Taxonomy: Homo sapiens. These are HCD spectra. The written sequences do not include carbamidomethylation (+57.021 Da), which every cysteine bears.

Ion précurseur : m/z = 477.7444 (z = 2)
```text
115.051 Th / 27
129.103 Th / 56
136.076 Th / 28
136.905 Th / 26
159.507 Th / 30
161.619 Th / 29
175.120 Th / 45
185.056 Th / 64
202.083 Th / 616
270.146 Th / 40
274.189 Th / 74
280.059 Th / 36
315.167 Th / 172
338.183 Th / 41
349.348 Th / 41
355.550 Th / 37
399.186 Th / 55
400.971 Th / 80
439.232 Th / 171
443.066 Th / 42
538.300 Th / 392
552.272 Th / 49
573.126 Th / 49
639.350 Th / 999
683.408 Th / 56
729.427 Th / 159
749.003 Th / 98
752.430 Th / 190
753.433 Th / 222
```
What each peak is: 175.120 is y1 +R, 338.183 is y2 +Y, 439.232 is y3 +T, 538.300 is y4 +V, 639.350 is y5 +T, 752.430 is y6 +I, 202.083 is b2 +SN, 315.167 is b3 +I, 185.056 is b2-NH3, 399.186 is b4-NH3, 136.076 is Y immonium, 753.433 is y6+i
Sequences that fit: {"SNITVTYR selected as M+1": "85%"}
Formula: C41H68N12O14
Source protein: Small nuclear ribonucleoprotein Sm D3 (SNRPD3, P62318)
Measured neutral mass: 953.474 Da (M+1 peak)
Order taken from the database: S1-N2